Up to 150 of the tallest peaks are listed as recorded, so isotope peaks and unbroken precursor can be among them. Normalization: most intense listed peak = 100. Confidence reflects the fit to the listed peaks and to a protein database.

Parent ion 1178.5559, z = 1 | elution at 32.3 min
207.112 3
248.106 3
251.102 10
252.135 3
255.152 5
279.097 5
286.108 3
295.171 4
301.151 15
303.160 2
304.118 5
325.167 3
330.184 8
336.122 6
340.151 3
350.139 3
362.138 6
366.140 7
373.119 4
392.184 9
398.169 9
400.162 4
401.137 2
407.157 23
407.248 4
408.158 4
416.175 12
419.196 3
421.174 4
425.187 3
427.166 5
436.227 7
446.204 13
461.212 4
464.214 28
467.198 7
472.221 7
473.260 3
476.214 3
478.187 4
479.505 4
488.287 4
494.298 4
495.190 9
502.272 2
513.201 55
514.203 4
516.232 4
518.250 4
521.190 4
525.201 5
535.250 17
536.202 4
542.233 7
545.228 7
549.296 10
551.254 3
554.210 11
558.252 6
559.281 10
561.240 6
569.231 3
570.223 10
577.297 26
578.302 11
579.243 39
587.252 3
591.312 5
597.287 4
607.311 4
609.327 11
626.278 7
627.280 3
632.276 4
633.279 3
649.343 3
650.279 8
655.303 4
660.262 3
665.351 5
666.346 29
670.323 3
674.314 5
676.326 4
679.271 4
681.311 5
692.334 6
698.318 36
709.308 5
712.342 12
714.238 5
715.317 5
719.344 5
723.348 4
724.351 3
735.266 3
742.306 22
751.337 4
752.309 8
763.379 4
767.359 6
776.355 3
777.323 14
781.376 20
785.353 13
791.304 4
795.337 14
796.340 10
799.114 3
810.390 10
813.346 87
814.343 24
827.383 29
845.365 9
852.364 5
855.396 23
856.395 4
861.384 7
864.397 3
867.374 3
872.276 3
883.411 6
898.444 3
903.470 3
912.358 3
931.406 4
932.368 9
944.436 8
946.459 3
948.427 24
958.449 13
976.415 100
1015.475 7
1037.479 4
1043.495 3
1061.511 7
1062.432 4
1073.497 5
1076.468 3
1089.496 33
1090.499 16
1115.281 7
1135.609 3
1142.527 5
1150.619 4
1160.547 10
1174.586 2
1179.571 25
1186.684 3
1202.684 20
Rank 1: YAYDGKDYIA
Posterior probability: 0.70
Other contenders: YAYDGKDYLA, 0.30
These differ only by I and L, which have the same mass.
Labelled peaks, assuming the first:
mz,ion
207.112,a(2)
301.151,DGK internal
336.122,YDG internal
350.139,AYD internal
392.184,DYI internal
398.169,b(3)
407.157,AYDG internal
408.158,AYDG internal iso1
416.175,DGKD internal
464.214,YDGK internal
513.201,b(4)
514.203,b(4) iso1
542.233,a(5)
570.223,b(5)
591.312,y(5)-H2O
609.327,y(5)
666.346,y(6)
670.323,a(6)
698.318,b(6)
781.376,y(7)
785.353,a(7)
795.337,b(7)-H2O
796.340,b(7)-H2O iso1
813.346,b(7)
814.343,b(7) iso1
944.436,y(8)
948.427,a(8)
976.415,b(8)
1015.475,y(9)
1061.511,a(9)
1089.496,b(9)
1090.499,b(9) iso1

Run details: The biological source of the sample is Homo sapiens. The sample: material: pancreatic islets; clinical group: non-diabetic donor; treatment: none (untreated); extract: HLA class I-bound peptides (W6/32 immunoprecipitation). Peptides analyzed as is, no protease digest. The instrument in this experiment was timsTOF SCP.